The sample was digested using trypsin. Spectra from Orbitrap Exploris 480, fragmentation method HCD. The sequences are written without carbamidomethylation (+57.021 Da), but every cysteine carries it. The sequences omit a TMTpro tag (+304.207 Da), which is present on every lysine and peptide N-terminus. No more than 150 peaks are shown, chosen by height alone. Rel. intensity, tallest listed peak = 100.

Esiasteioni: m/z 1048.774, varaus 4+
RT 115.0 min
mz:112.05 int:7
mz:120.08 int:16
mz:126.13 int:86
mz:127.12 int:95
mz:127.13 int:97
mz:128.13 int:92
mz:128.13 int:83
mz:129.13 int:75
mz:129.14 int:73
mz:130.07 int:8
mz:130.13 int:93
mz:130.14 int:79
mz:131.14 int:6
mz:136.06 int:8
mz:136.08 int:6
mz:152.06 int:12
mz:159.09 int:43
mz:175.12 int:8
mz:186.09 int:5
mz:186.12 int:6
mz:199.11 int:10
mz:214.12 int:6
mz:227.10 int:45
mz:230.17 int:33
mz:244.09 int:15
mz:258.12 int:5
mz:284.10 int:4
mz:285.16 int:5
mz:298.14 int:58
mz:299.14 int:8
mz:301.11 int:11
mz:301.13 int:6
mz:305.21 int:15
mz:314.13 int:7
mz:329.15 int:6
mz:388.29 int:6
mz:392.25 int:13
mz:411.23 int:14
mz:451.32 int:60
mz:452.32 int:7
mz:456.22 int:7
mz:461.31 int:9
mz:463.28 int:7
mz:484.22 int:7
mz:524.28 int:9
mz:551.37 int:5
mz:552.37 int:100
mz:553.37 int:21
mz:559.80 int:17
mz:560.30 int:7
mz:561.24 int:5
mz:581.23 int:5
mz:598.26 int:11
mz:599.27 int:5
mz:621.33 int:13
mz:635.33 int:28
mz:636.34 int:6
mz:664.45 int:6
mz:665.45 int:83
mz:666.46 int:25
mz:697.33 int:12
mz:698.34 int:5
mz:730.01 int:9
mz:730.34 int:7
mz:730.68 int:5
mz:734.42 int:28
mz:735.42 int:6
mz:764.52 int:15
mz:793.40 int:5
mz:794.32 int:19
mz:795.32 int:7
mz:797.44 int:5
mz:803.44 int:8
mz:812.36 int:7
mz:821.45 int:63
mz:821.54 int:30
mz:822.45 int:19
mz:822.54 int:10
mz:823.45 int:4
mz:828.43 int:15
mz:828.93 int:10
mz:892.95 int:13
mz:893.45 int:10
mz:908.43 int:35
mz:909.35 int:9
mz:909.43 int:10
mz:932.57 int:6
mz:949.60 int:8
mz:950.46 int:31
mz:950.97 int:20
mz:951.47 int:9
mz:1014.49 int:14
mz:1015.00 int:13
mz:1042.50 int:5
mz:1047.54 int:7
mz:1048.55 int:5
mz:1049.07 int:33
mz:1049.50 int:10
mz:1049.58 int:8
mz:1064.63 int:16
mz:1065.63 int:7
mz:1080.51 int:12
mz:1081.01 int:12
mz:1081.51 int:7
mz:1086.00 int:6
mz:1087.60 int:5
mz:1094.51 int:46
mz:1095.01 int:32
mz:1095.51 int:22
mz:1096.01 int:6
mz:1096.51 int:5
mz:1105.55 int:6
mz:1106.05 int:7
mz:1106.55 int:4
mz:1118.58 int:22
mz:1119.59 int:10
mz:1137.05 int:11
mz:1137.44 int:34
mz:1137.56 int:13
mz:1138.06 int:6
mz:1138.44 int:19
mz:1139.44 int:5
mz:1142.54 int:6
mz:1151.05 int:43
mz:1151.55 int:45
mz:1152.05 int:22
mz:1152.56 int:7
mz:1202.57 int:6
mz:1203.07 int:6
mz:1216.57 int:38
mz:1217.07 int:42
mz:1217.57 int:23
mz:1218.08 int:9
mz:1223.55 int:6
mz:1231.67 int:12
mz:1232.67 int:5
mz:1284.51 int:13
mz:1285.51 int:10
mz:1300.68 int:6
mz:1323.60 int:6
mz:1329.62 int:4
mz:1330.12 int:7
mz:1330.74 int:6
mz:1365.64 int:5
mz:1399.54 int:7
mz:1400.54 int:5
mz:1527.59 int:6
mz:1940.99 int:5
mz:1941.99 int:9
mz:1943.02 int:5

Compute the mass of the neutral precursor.
Evaluating 4 × (m/z − 1.00728) gives 4191.067 Da.

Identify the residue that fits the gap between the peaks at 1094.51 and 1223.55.
The peaks are 129.04 apart, matching glutamate (E) with residue mass 129.04.

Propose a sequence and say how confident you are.
SAGDGTDWEKEDQCLMPEAWNVDQGVITK
Certainty: confident, 99%

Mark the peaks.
[(552.37, "y2"), (127.13, "tag reporter"), (127.12, "tag reporter"), (130.13, "tag reporter"), (128.13, "tag reporter"), (126.13, "tag reporter"), (128.13, "tag reporter"), (665.45, "y3"), (130.14, "tag reporter"), (129.13, "tag reporter"), (129.14, "tag reporter"), (451.32, "y1"), (298.14, "PEA internal"), (1094.51, "b8"), (1151.55, "b15^2 M+1"), (227.10, "PE internal"), (159.09, "imm W"), (1151.05, "b15^2"), (1217.07, "b16^2 M+1"), (1216.57, "b16^2"), (908.43, "b7"), (950.46, "b12^2"), (821.54, "y5"), (635.33, "b4"), (666.46, "y3 M+1"), (1217.57, "b16^2 M+2"), (1095.51, "b8 M+1"), (1152.05, "b15^2 M+2"), (553.37, "y2 M+1"), (950.97, "y28^4"), (1064.63, "y7"), (305.21, "tag ion"), (828.43, "b10^2"), (244.09, "DQ internal"), (764.52, "y4"), (1014.49, "b13^2"), (1015.00, "b13^2 M+1"), (892.95, "b11^2"), (392.25, "b1"), (697.33, "PEAWNV internal"), (301.11, "DQG internal"), (598.26, "PEAWN internal"), (822.54, "y5 M+1"), (199.11, "PE-CO internal"), (909.43, "b7 M+1"), (828.93, "b10^2 M+1"), (893.45, "b11^2 M+1"), (1218.08, "b16^2 M+3"), (299.14, "PEA internal M+1"), (949.60, "y6"), (484.22, "PEAW internal"), (452.32, "y1 M+1"), (463.28, "b2"), (1152.56, "b15^2 M+3"), (1065.63, "y7 M+1"), (1330.12, "b18^2 M+1"), (932.57, "y6-NH3"), (636.34, "b4 M+1"), (301.13, "WN internal"), (186.12, "NV-CO internal"), (1223.55, "b9"), (1142.54, "b15-NH3^2"), (214.12, "NV internal"), (131.14, "tag reporter"), (329.15, "NVD internal"), (698.34, "PEAWNV internal M+1"), (258.12, "AW internal"), (793.40, "b6"), (285.16, "QGV internal"), (599.27, "PEAWN internal M+1"), (1096.51, "b8 M+2"), (186.09, "QG internal"), (1329.62, "b18^2")]
Probable second peptide in the scan: GVCISPEAIVTADGADFPMDSSNGNCR/3 at m/z 1048.82, with y1 175.12, b2 461.31, b3 621.33, b4 734.42, y7 794.32, b5 821.45, y8 909.35, b7 1047.54, b8 1118.58, y10 1137.44, b9 1231.67, y11 1284.51, b10 1330.74, y12 1399.54, y14 1527.59